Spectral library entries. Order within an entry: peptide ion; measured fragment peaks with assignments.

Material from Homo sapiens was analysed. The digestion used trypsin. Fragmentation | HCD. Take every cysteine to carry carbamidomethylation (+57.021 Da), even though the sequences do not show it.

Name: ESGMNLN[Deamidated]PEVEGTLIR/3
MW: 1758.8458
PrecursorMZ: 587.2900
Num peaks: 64
129.103 6
134.993 5
175.119 17 y1
183.113 5
199.107 19 internal PE-CO
200.139 3 internal NL-CO
201.123 5 internal LN[Deamidated]-CO
227.103 40 internal PE
228.134 8 internal NL
229.118 8 internal LN[Deamidated]
246.091 5 internal MN
255.019 3
274.013 6
274.103 5 b3
284.008 9
288.203 12 y2
303.112 6 internal GMN
311.134 23
311.171 8
313.024 3
317.098 3
326.172 9 internal LN[Deamidated]P
337.189 3
339.167 5
342.131 6 internal N[Deamidated]PE
343.163 5 internal NLN[Deamidated]
344.914 6
364.940 5
387.133 8 b4-H2O
389.989 3
401.288 11 y3
421.963 3
455.213 6 internal LN[Deamidated]PE
464.937 9
498.281 14 y9-H2O^2
501.178 13 b5-H2O
502.166 7
502.329 9 y4
507.284 36 y9^2
519.186 8 b5
541.345 6 y5-H2O
557.364 8
559.356 95 y5
614.257 19 b6-H2O
615.252 10
628.372 3
632.271 8 b6
670.386 17 y6-H2O
677.294 5
688.398 100 y6
711.278 5
712.262 7
729.282 9 b7-H2O
747.296 24 b7
769.446 8
776.355 3
787.466 60 y7
833.473 8
898.499 9 y8-H2O
916.505 14 y8
973.387 22 b9
995.548 6 y9-H2O
1013.559 39 y9
1072.451 5 b10
Chance of being right: 99%

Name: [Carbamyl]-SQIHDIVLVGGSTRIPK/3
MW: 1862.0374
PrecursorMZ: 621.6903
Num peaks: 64
129.103 16 y1-H2O
130.086 9 y1-NH3
136.076 15
147.113 14 y1
159.092 6
169.061 7
173.129 7
185.165 7
186.087 8
198.087 8
201.123 9
241.094 10 b2-H2O
244.165 15 y2
250.119 7
408.240 8 y8^2
457.775 12 y9^2
497.241 6
572.317 6
587.329 8
600.301 8
602.361 8
607.354 7
624.272 13 b5
687.373 7
694.353 6
694.891 8
695.395 8
737.357 35 b6
738.896 5
739.394 6
746.433 13 y14^2
746.940 14 y14^2 M+1
747.418 8
749.436 10
758.455 19 y7
768.430 6
788.438 7
793.431 8
798.455 7 y8-NH3
801.391 10
806.959 11
807.457 13
815.475 100 y8
831.973 14
832.472 24
835.513 7
836.424 61 b7
838.961 10
839.462 13
906.505 9
911.525 5
912.544 7
914.544 31 y9
929.465 13
931.510 8 b8-H2O
932.500 5
949.513 27 b8
950.501 13
963.563 7
965.496 9
993.472 8
1027.639 9 y10
1044.483 23
1145.529 10
Chance of being right: 99%